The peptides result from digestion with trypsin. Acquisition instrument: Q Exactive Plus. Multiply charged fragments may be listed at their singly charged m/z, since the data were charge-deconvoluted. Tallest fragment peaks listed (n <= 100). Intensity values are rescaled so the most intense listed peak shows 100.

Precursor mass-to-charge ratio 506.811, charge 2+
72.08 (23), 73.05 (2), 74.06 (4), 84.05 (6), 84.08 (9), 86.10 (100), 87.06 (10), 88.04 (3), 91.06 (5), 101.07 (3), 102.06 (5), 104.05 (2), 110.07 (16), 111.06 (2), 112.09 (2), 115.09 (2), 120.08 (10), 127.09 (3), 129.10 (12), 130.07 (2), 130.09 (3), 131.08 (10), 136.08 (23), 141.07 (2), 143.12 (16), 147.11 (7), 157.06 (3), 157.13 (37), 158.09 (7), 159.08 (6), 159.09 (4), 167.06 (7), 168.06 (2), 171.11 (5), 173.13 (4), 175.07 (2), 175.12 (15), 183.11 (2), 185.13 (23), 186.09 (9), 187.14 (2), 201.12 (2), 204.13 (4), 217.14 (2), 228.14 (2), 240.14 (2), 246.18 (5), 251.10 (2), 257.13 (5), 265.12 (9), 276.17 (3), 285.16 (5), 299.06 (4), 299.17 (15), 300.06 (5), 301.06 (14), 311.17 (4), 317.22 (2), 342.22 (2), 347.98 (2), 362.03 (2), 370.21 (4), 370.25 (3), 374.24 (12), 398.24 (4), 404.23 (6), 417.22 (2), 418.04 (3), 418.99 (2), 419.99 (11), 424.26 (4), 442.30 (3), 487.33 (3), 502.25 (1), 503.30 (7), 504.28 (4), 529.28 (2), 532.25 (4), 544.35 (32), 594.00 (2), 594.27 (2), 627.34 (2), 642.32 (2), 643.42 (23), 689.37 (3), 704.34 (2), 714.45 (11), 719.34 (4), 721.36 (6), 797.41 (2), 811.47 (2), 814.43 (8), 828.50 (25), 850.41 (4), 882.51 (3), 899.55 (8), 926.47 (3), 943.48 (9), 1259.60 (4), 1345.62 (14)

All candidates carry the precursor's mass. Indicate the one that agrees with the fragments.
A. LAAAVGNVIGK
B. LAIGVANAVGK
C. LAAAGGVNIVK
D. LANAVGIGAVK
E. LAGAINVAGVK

Candidate D. Matched b and y ions: 5 for A, 5 for B, 4 for C, 12 for D and 5 for E.

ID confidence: 99%
Labelled peaks: Imm-V (72.08); Imm-K-NH3 (84.08); Imm-L/I (86.10); Imm-N (87.06); y1-H2O (129.10); y1-NH3 (130.09); internal-AV-CO (143.12); y1 (147.11); a2 (157.13); internal-AN-CO (158.09); internal-AV (171.11); b2 (185.13); internal-AN (186.09); internal-AVG (228.14); y2 (246.18); internal-ANA (257.13); internal-NAV (285.16); b3 (299.17); y3 (317.22); a4 (342.22); b4 (370.21); y4 (374.24); y5 (487.33); y6 (544.35); y7 (643.42); y8 (714.45); y9-NH3 (811.47); y9 (828.50); y10-NH3 (882.51)